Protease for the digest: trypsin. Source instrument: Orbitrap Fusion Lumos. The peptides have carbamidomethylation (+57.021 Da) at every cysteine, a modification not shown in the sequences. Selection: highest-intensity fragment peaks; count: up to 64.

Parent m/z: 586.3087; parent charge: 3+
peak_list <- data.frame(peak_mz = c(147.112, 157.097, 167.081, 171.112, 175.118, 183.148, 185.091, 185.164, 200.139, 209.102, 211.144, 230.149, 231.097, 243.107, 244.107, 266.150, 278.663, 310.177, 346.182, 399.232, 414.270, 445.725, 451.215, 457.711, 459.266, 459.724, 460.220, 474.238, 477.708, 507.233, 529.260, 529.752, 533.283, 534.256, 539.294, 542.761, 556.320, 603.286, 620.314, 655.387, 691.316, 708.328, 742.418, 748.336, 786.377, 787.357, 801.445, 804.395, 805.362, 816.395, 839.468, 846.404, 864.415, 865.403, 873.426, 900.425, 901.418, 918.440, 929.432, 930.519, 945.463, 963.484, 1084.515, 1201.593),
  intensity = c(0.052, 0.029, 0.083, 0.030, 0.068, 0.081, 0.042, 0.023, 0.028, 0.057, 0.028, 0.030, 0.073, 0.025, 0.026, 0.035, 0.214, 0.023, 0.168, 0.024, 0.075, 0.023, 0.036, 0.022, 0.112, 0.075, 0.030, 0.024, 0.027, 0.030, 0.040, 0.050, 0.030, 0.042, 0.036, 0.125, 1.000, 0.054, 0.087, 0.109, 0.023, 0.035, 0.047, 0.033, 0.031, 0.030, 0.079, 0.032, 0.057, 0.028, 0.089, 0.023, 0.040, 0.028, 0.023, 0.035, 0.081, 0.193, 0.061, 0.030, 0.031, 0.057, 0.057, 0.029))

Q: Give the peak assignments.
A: y1 at 175.118, y4 at 346.182, y5 at 459.266, y6 at 556.320, y6++ at 278.663, y7 at 655.387, y8 at 742.418, y9 at 839.468, b2 at 171.112, b5 at 533.283, b6 at 620.314, b8 at 804.395, b9 at 918.440, b9++ at 459.724, b12 at 1201.593, y6-NH3 at 539.294, b6-NH3 at 603.286, b9-H2O at 900.425, b9-NH3 at 901.418, b9-NH3++ at 451.215, b11-H2O at 1084.515, b11-H2O++ at 542.761, internal SP-CO at 157.097, internal SP-H2O at 167.081, internal PL-CO at 183.148, internal SP at 185.091, internal PL at 211.144

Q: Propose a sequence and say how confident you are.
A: IGPQHSPSNPSVPLGGGR
Match confidence: 0.99
Also possible: none found